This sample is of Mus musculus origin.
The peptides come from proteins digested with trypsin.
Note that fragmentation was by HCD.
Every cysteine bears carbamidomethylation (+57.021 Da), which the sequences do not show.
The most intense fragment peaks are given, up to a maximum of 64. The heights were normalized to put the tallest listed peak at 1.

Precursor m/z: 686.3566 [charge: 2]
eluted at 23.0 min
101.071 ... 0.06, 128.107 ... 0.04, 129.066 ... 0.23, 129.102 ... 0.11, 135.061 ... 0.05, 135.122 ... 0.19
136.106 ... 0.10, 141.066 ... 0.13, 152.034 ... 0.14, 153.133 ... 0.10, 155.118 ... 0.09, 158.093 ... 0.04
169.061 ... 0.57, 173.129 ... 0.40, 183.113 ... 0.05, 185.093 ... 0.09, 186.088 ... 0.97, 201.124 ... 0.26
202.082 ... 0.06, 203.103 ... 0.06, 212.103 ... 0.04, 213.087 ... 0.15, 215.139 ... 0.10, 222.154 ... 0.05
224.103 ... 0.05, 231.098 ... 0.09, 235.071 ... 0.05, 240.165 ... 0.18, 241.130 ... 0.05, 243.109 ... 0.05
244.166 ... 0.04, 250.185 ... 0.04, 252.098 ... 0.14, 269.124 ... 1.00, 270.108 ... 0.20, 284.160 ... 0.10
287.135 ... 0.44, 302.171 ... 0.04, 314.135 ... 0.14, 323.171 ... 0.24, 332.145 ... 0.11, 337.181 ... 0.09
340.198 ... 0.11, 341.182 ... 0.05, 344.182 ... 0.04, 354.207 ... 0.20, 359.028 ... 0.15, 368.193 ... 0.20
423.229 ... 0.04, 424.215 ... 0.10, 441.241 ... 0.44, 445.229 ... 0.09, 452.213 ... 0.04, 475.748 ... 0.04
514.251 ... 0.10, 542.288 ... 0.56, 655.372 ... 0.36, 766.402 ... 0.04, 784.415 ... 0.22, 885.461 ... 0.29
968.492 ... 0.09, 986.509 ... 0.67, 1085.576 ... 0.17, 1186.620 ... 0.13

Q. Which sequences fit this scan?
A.
1. GQTVTTEITSNSK(+6), probability 0.99

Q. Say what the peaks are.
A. Imm-Q = 101.071 | y1-H2O = 135.122 | y1-NH3 = 136.106 | y1 = 153.133 | a2 = 158.093 | b2-NH3 = 169.061 | internal-TV-CO = 173.129 | internal-TV-H2O = 183.113 | internal-TT-H2O = 185.093 | b2 = 186.088 | internal-TV = 201.124 | internal-SN = 202.082 | internal-TT = 203.103 | internal-TE-H2O = 213.087 | internal-IT = 215.139 | y2-H2O = 222.154 | internal-TE = 231.098 | y2 = 240.165 | b3-H2O = 269.124 | b3-NH3 = 270.108 | internal-TVT-H2O = 284.160 | b3 = 287.135 | internal-TVT = 302.171 | internal-TTE-H2O = 314.135 | internal-TTE = 332.145 | y3-NH3 = 337.181 | internal-TEI = 344.182 | y3 = 354.207 | b4-H2O = 368.193 | y4-H2O = 423.229 | y4-NH3 = 424.215 | y4 = 441.241 | internal-TTEI = 445.229 | y5 = 542.288 | y6 = 655.372 | y7-H2O = 766.402 | y7 = 784.415 | y8 = 885.461 | y9-H2O = 968.492 | y9 = 986.509 | y10 = 1085.576 | y11 = 1186.620

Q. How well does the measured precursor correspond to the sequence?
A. We calculate m/z 686.3565, so the error is +0.1 ppm.

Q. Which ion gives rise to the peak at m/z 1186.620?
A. m/z 1186.620, ion y11, the last 11 residues (TVTTEITSNSK), charge 1+.

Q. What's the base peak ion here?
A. The ion at m/z 269.124 is b3-H2O, corresponding to the first 3 residues (GQT), charge 1+ after loss of water.

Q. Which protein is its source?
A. Mucin-4 (Muc4, Q8JZM8), residues 3024 to 3036.